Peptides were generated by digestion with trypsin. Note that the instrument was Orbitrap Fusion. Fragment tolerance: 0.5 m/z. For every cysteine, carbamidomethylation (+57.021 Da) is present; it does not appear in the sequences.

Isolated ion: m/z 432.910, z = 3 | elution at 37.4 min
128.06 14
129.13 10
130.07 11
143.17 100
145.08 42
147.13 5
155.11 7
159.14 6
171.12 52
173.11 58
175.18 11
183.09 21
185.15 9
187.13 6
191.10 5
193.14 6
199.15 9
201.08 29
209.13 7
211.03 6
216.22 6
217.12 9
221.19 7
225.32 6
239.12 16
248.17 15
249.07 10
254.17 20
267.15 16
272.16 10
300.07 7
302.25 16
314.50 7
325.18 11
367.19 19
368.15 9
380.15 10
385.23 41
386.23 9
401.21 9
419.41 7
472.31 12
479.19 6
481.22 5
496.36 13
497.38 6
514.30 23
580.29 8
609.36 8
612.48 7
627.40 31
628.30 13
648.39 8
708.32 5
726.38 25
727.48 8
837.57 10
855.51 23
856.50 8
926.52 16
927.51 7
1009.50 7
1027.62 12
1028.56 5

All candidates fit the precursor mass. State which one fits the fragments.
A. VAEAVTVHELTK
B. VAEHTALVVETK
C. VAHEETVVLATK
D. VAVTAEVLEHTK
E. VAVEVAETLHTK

VAVTAEVLEHTK, choice D. b and y ions matched to peaks: 8 for A, 7 for B, 4 for C, 12 for D and 8 for E.

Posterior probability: 0.99
Ion assignments: 143.17 = a2; 171.12 = b2; 385.23 = y3; 627.40 = y5; 726.38 = y6; 855.51 = y7; 514.30 = y4; 367.19 = y3-H2O; 926.52 = y8; 248.17 = y2; 628.30 = y5 iso1; 496.36 = y4-H2O; 1027.62 = y9; 130.07 = y1-NH3; 386.23 = y3 iso1; 609.36 = y5-H2O; 856.50 = y7 iso1; 727.48 = y6 iso1; 419.41 = y7-H2O++; 927.51 = y8 iso1; 193.14 = y3++; 147.13 = y1; 1028.56 = y9 iso1